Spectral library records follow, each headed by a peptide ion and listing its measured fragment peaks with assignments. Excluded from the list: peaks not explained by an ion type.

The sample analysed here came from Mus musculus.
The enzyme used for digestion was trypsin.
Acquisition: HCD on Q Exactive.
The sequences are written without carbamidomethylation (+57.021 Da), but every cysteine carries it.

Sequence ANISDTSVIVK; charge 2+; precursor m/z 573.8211
<pre>
> 84.081 : 2607 "immonium K-NH3"
> 86.097 : 10000 "immonium L/I"
> 129.102 : 3136 "y1-H2O"
> 130.086 : 1308 "y1-NH3"
> 147.112 : 2262 "y1"
> 158.092 : 2116 "a2"
> 169.060 : 2795 "b2-NH3"
> 173.128 : 2580 "internal-IS-CO"
> 186.087 : 9588 "b2"
> 187.107 : 1444 "internal-SV"
> 201.123 : 1587 "internal-IS"
> 246.180 : 1358 "y2"
> 271.175 : 909 "a3"
> 359.264 : 1689 "y3"
> 646.411 : 1003 "y6"
> 761.438 : 1830 "y7"
> 848.470 : 4416 "y8"
> 961.554 : 958 "y9"
</pre>
Certainty: 99%

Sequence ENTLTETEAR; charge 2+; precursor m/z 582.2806
<pre>
> 84.045 : 1273 "immonium E-H2O"
> 86.097 : 10000 "immonium L/I"
> 102.055 : 1161 "a1"
> 112.087 : 765 "immonium R-NH3"
> 158.092 : 557 "y1-NH3"
> 175.118 : 3186 "y1"
> 226.081 : 870 "b2-H2O"
> 244.092 : 729 "b2"
> 246.155 : 1300 "y2"
> 327.129 : 1256 "b3-H2O"
> 476.245 : 1049 "y4"
> 605.288 : 1334 "y5"
> 706.335 : 3848 "y6"
> 819.419 : 1067 "y7"
> 920.463 : 973 "y8"
</pre>
Certainty: 99%